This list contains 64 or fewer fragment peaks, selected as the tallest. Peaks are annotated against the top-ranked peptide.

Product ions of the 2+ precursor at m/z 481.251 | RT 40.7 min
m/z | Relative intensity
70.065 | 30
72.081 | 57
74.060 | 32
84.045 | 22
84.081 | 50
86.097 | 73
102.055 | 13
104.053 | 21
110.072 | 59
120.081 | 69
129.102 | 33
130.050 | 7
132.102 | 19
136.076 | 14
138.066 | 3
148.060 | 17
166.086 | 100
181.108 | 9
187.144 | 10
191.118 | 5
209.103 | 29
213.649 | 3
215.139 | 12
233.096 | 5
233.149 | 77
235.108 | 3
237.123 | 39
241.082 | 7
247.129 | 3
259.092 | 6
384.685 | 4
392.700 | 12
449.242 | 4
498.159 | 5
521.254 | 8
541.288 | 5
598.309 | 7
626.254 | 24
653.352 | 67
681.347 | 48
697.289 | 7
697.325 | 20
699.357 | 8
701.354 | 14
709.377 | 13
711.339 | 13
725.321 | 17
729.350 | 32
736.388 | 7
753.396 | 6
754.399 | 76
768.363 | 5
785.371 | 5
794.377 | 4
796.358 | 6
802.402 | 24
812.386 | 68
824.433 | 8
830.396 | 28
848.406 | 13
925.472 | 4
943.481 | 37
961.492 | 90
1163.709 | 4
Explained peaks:
  132.102 y_1 +L
  233.149 y_2 +T
  753.396 y_7
  824.433 y_8 +A
  209.103 b_2 +HA
  541.288 b_5 +KGF
  598.309 b_6 +G
  729.350 b_7 +M
  830.396 b_8 +T
  215.139 y_2-H2O
  711.339 b_7-H2O
  812.386 b_8-H2O
  181.108 a_2
  701.354 a_7
  802.402 a_8
  961.492 prec
  74.060 T immonium
  84.081 K-NH3 immonium
  86.097 L/I immonium
  104.053 M immonium
  110.072 H immonium
  120.081 F immonium
ID: HAKGFGMTL
Assignment confidence: 0.99
Formula: C43H68N12O11S; Monoisotopic mass: 960.4851 Da; Explained intensity: 49%; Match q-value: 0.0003; From protein: Cap-specific mRNA (nucleoside-2'-O-)-methyltransferase 1 (CMTR1, Q8N1G2); Protein positions: 294-302; Order taken from the database: K3-F5

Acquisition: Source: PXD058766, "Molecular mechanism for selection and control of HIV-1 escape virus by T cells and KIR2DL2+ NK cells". Species listed for the study: Homo sapiens and Human immunodeficiency virus 1. The peptides were analyzed without enzymatic digestion. Instrument = Q Exactive HF.